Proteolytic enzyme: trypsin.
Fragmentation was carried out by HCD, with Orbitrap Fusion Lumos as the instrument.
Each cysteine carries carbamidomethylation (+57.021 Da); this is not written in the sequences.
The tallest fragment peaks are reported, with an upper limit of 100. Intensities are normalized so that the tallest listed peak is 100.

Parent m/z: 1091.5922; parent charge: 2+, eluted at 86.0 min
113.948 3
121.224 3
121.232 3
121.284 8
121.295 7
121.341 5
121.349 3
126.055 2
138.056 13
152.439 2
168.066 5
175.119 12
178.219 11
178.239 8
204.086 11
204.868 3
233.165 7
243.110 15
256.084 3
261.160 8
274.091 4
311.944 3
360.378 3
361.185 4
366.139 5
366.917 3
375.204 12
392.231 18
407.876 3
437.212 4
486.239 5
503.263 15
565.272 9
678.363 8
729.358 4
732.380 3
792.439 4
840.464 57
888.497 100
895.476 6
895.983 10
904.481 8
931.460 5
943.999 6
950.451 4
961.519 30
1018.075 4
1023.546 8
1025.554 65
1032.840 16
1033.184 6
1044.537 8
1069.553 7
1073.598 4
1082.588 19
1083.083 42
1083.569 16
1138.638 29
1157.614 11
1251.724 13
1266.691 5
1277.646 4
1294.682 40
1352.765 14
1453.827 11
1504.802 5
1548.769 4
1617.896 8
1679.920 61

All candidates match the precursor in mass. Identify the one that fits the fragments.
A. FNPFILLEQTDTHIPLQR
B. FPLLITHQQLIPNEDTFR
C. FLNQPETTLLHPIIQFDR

(C)
Matched b and y ions: 1 for A, 1 for B and 24 for C.

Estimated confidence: 99%
What each peak is: 175.119 y1, 437.212 y3, 565.272 y4, 678.363 y5, 888.497 y7, 1025.554 y8, 1138.638 y9, 1251.724 y10, 1352.765 y11, 1453.827 y12, 1679.920 y14, 840.464 y14++, 904.481 y15++, 961.519 y16++, 261.160 b2, 375.204 b3, 503.263 b4, 729.358 b6, 931.460 b8, 1044.537 b9, 1157.614 b10, 1294.682 b11, 1504.802 b13, 1617.896 b14, 895.476 y15-H2O++, 895.983 y15-NH3++, 486.239 b4-NH3, 1277.646 b11-NH3, 233.165 a2, 1266.691 a11, 1082.588 precursor-H2O++, 1083.083 precursor-NH3++, 243.110 internal NQ